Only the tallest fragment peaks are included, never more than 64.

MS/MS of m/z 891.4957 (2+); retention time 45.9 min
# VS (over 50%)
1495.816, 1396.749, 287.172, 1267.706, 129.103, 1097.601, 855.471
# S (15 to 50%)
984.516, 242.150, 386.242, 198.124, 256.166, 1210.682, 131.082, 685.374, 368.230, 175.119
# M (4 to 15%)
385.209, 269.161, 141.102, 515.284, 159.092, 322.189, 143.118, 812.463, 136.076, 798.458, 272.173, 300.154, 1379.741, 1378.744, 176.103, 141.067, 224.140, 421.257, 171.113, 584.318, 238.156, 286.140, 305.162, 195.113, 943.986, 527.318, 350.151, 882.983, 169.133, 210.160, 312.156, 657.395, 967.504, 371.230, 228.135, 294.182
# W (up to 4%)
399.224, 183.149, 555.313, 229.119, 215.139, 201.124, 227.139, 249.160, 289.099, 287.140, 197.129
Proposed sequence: (cam)-TKVEGLLEGLTYVFR
How sure: 85%
Runners-up: none found
Mods: carbamidomethylation on the N-terminus; Precursor mass error: +2.5 ppm; Intensity explained: 66%; Bond coverage: 12 of 14; Observed mass: 1780.977 Da; Order not shown by the fragments: G9-L10
Ion assignments: 131.082 a1 | 136.076 imm Y | 143.118 int. GL-28 | 171.113 int. GL | 175.119 y1 | 197.129 int. LT-18 | 201.124 int. VE-28 | 215.139 int. LT | 229.119 int. VE | 269.161 b2-18 | 286.140 int. VEG | 287.172 b2 | 300.154 int. EGL | 305.162 y2-17 | 322.189 y2 | 368.230 b3-18 | 386.242 b3 | 399.224 int. VEGL | 421.257 y3 | 515.284 b4 | 584.318 y4 | 685.374 y5 | 812.463 y14^2 | 855.471 y7 | 882.983 prec-17^2 | 967.504 b9-17 | 984.516 y8 | 1210.682 y10 | 1267.706 y11 | 1378.744 y12-18 | 1379.741 y12-17 | 1396.749 y12 | 1495.816 y13

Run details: The material is from Sus scrofa domesticus. Decellularized porcine heart extracellular matrix (HEM) hydrogel, used as a scaffold for engineered human cardiac tissues, was profiled by bottom-up proteomics. The design tests reproducibility across production batches from one donor (A#1–A#3) and across different donor hearts (A, B, C). The sample: material: decellularized heart extracellular matrix hydrogel. Digestion enzyme: trypsin. Fragment spectra were generated by HCD and measured on Q Exactive HF.